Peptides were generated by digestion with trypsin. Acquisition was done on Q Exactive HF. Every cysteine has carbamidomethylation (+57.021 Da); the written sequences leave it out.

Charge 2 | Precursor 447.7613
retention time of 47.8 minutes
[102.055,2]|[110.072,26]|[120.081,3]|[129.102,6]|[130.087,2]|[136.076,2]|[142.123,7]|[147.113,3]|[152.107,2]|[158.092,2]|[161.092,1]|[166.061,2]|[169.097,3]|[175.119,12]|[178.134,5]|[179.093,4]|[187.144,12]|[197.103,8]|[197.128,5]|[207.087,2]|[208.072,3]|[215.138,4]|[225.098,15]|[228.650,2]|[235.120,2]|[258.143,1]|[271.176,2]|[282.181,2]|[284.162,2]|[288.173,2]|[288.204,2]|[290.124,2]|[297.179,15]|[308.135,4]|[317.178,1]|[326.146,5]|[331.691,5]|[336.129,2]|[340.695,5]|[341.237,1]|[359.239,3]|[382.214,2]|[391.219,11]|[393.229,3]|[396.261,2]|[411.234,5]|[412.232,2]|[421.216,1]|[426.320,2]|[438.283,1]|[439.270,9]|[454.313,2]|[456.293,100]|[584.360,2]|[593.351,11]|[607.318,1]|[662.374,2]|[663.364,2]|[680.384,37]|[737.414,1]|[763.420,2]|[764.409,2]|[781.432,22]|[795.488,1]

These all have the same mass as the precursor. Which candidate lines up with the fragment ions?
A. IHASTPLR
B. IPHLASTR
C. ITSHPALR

Option C. b and y ions with a match: 5 for A, 3 for B and 13 for C.

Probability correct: 99%
Peak annotations: 110.072 immonium H | 158.092 y1-NH3 | 169.097 int(PA) | 175.119 y1 | 187.144 a2 | 197.103 int(SH-CO) | 197.128 b2-H2O | 207.087 int(SH-H2O) | 215.138 b2 | 225.098 int(SH) | 228.650 y4(2+) | 235.120 int(HP) | 271.176 y2-NH3 | 282.181 int(PAL) | 284.162 b3-H2O | 288.204 y2 | 297.179 y5(2+) | 308.135 int(TSH-H2O) | 326.146 int(TSH) | 331.691 y6-H2O(2+) | 340.695 y6(2+) | 359.239 y3 | 382.214 y7-H2O(2+) | 391.219 y7(2+) | 421.216 b4-H2O | 438.283 y4-H2O | 439.270 y4-NH3 | 456.293 y4 | 593.351 y5 | 607.318 b6 | 662.374 y6-H2O | 680.384 y6 | 763.420 y7-H2O | 764.409 y7-NH3 | 781.432 y7